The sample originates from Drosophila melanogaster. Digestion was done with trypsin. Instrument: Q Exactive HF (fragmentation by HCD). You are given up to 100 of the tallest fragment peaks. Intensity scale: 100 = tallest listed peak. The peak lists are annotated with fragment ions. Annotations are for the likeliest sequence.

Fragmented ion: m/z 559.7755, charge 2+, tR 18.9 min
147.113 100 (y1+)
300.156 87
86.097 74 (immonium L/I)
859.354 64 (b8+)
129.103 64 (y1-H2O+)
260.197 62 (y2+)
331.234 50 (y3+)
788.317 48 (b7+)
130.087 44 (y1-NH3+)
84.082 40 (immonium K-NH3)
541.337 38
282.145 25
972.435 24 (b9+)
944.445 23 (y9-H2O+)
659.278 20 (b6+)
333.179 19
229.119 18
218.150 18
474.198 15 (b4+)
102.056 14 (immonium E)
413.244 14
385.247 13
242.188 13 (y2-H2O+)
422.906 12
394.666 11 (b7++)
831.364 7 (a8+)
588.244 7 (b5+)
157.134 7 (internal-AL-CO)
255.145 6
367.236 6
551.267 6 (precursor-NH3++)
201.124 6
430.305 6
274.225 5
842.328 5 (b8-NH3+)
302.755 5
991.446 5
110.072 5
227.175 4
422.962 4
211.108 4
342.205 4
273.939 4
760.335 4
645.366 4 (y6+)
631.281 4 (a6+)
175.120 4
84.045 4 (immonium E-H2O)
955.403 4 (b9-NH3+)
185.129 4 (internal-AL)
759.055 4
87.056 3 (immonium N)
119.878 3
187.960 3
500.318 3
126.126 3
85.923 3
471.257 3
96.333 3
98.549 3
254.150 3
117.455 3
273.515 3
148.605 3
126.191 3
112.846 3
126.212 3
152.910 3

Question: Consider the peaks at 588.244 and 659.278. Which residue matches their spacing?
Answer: They sit 71.034 apart, and that matches alanine (A) (residue mass 71.037).

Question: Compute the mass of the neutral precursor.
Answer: Result 1117.536 Da; calc: (m/z − 1.00728) × 2.

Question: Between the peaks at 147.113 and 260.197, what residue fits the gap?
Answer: Gap 113.084: leucine or isoleucine (L/I), residue mass 113.084.

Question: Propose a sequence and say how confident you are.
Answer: RSDDNAEALK 0.99

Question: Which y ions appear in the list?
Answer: y1, y2, y3 and y6.

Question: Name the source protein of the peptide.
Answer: Adenylate kinase 2 (Ak2, Q9U915), residues 178 to 187.

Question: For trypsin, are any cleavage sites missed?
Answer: Number missed: 1, directly after R1.